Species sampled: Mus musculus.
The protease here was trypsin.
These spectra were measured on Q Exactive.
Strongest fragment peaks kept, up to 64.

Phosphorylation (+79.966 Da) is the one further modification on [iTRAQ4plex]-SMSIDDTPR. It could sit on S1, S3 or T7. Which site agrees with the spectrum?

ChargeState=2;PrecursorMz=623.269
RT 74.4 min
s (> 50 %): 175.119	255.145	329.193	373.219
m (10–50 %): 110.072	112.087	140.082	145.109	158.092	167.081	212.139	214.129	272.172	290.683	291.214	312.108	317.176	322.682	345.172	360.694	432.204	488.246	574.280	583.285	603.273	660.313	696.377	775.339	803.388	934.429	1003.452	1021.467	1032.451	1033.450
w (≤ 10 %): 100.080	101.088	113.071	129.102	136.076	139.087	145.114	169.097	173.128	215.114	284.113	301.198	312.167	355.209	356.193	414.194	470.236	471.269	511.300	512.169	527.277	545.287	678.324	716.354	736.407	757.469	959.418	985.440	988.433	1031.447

What is seen for b1 at 312.108, y7 at 803.388 and y8 at 934.429 fits S1 and does not fit S3. Take b1 at 312.108, y3 at 373.219 and y4 at 488.246: this evidence fits S1 and not T7. The modification is assigned to S1: [iTRAQ4plex]-S[Phospho]MSIDDTPR.

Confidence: high, 99%
Interpreted peaks: 112.09 Imm-R-NH3; 145.11 whole tag; 158.09 y1-NH3; 175.12 y1; 255.15 y2-NH3; 272.17 y2; 284.11 a1; 312.11 b1; 345.17 b2-H3PO4; 355.21 y3-H2O; 356.19 y3-NH3; 373.22 y3; 432.20 b3-H3PO4; 470.24 y4-H2O; 488.25 y4; 512.17 b3-H2O; 545.29 b4-H3PO4; 574.28 p-H3PO4(2+); 603.27 y5; 660.31 b5-H3PO4; 716.35 y6; 775.34 b6-H3PO4; 803.39 y7; 934.43 y8